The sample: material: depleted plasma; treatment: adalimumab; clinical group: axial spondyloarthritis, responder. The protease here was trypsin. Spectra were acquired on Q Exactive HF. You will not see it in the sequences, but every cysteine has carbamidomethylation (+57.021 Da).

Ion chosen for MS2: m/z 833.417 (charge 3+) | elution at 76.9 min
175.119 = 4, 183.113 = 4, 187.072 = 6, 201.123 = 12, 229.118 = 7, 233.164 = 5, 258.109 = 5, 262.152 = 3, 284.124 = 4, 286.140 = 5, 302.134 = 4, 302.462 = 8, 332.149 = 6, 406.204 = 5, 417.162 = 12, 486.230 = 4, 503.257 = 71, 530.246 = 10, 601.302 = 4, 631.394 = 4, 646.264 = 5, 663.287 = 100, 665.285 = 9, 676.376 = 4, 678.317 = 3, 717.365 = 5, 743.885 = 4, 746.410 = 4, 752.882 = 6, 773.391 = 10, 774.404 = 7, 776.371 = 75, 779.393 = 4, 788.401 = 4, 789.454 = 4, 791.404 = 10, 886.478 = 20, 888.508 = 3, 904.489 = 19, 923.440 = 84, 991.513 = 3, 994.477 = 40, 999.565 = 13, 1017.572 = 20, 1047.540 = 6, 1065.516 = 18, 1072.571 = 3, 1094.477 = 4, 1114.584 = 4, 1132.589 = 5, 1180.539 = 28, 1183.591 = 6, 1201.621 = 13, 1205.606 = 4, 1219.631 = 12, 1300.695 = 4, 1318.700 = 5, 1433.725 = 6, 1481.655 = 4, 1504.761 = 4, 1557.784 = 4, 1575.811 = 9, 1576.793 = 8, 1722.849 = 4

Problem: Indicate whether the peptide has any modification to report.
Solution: No modifications to list.

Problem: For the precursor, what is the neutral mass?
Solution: Multiplying (m/z − 1.00728) by 3 gives a neutral mass of 2497.229 Da.

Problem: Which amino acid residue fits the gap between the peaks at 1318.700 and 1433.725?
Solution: A difference of 115.025 is observed; it matches aspartate (D), residue mass 115.027.

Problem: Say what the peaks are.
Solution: y6+ at 663.287, y8+ at 923.440, y7+ at 776.371, y5+ at 503.257, y9+ at 994.477, y11+ at 1180.539, b9-H2O+ at 886.478, b10+ at 1017.572, b9+ at 904.489, y10+ at 1065.516, b12-H2O+ at 1201.621, b10-H2O+ at 999.565, b12+ at 1219.631, a2+ at 201.123, internal DSVD at 417.162, b8-H2O+ at 773.391, b8+ at 791.404, b16+ at 1575.811, b2+ at 229.118, internal DA at 187.072, b15++ at 752.882, b14+ at 1433.725, y6++ at 332.149, b11+ at 1132.589, b14++ at 717.365, internal DAA at 258.109, b13+ at 1318.700, b3+ at 286.140, y4+ at 406.204, y6-NH3+ at 646.264, b16-H2O++ at 779.393, b16-H2O+ at 1557.784, b16++ at 788.401, y1+ at 175.119, internal DSV at 302.134, internal PHGIIL at 631.394, y5-NH3+ at 486.230, b11-H2O+ at 1114.584, b15-H2O++ at 743.885, y14+ at 1481.655, internal DSV-H2O at 284.124, b15+ at 1504.761, b13-H2O+ at 1300.695, y2+ at 262.152, b7+ at 678.317

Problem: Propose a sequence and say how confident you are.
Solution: EVGTPHGIILDSVDAAFICPGSSR
Confidence: almost certain

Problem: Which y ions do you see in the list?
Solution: y1, y2, y4, y5, y6, y7, y8, y9, y10, y11 and y14.